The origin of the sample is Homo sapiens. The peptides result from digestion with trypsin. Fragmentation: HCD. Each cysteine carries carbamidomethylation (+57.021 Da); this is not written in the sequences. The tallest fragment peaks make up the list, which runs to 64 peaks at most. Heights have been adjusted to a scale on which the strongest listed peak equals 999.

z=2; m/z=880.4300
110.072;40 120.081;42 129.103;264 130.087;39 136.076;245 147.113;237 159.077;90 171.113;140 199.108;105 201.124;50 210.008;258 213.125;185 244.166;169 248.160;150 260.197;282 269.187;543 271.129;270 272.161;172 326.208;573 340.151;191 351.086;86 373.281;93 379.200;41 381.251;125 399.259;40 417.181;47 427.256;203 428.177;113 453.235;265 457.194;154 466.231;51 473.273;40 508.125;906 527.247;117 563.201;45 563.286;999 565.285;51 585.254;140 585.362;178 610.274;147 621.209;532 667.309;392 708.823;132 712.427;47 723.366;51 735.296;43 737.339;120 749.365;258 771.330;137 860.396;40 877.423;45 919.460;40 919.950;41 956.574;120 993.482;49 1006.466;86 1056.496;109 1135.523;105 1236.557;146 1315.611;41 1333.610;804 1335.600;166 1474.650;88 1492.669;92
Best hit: [Acetyl]-LLGTPTEEQWPSMTK (0.99)
Molecular formula: C78H122N18O26S; Calculated monoisotopic mass: 1758.8498 Da; Matched intensity: 56%; Protein: Cyclin-dependent kinase 5 (CDK5, Q00535); Location: 218-232; Taxon: Homo sapiens; Order not shown by the fragments: L1-L2, T6-E7
What each peak is:
110.072;40(n/a) 120.081;42(n/a) 129.103;264(y1-H2O) 130.087;39(y1-NH3) 136.076;245(n/a) 147.113;237(y1) 159.077;90(internal-GT) 171.113;140(internal-LG) 199.108;105(internal-TP) 201.124;50(n/a) 210.008;258(n/a) 213.125;185(n/a) 244.166;169(n/a) 248.160;150(y2) 260.197;282(n/a) 269.187;543(b2) 271.129;270(n/a) 272.161;172(internal-LGT) 326.208;573(b3) 340.151;191(n/a) 351.086;86(n/a) 373.281;93(n/a) 379.200;41(y3) 381.251;125(n/a) 399.259;40(a4) 417.181;47(internal-PSMT) 427.256;203(b4) 428.177;113(n/a) 453.235;265(n/a) 457.194;154(internal-PTEE) 466.231;51(y4) 473.273;40(n/a) 508.125;906(n/a) 527.247;117(n/a) 563.201;45(n/a) 563.286;999(y5) 565.285;51(n/a) 585.254;140(internal-PTEEQ) 585.362;178(n/a) 610.274;147(y10-NH3(2+)) 621.209;532(n/a) 667.309;392(y11(2+)) 708.823;132(y12-H2O(2+)) 712.427;47(n/a) 723.366;51(n/a) 735.296;43(n/a) 737.339;120(y13-H2O(2+)) 749.365;258(y6) 771.330;137(internal-PTEEQW) 860.396;40(y7-NH3) 877.423;45(y7) 919.460;40(n/a) 919.950;41(n/a) 956.574;120(n/a) 993.482;49(b9-H2O) 1006.466;86(y8) 1056.496;109(n/a) 1135.523;105(n/a) 1236.557;146(y10) 1315.611;41(y11-H2O) 1333.610;804(y11) 1335.600;166(n/a) 1474.650;88(y13-NH3) 1492.669;92(n/a)